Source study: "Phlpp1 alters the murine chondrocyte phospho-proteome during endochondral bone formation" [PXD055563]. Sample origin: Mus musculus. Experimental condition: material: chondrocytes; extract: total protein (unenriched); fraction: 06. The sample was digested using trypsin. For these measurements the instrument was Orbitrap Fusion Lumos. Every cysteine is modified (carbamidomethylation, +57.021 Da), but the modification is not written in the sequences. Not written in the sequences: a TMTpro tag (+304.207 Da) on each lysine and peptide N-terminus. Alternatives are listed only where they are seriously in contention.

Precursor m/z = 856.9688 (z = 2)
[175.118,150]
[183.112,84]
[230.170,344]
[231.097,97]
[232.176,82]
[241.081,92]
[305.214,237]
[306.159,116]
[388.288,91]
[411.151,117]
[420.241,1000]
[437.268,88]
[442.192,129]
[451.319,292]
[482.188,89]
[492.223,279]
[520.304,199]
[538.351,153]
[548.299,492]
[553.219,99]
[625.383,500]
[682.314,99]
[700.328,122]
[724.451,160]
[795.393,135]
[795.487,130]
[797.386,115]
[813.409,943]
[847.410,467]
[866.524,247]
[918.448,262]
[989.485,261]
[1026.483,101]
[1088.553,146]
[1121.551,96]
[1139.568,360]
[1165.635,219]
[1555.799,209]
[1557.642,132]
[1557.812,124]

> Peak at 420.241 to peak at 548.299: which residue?
The gap comes to 128.058. The residue that fits is glutamine (Q), residue mass 128.059.

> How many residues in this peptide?
It contains 11 residues.

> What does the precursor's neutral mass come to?
The m/z less the proton mass (1.00728), all multiplied by 2, is 1711.923 Da.

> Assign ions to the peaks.
451.319 y1 +K | 538.351 y2 +S | 625.383 y3 +S | 724.451 y4 +V | 795.487 y5 +A | 866.524 y6 +A | 1165.635 y9 +PSD | 420.241 b1 +D | 548.299 b2 +Q | 847.410 b5 +PSD | 918.448 b6 +A | 989.485 b7 +A | 1088.553 b8 +V | 520.304 a2 | 442.192 PSDAA internal | 305.214 tag ion

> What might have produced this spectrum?
1. DQPSDAAVSSK (prob. 0.99)

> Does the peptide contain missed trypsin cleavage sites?
Count: 0.

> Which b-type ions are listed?
b1, b2, b5, b6, b7 and b8.

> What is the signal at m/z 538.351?
The ion y2 gives the peak at m/z 538.351; it corresponds to the last 2 residues (SK), charge 1+.

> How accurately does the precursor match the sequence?
Calculated m/z 856.9692 implies an error of -0.4 ppm.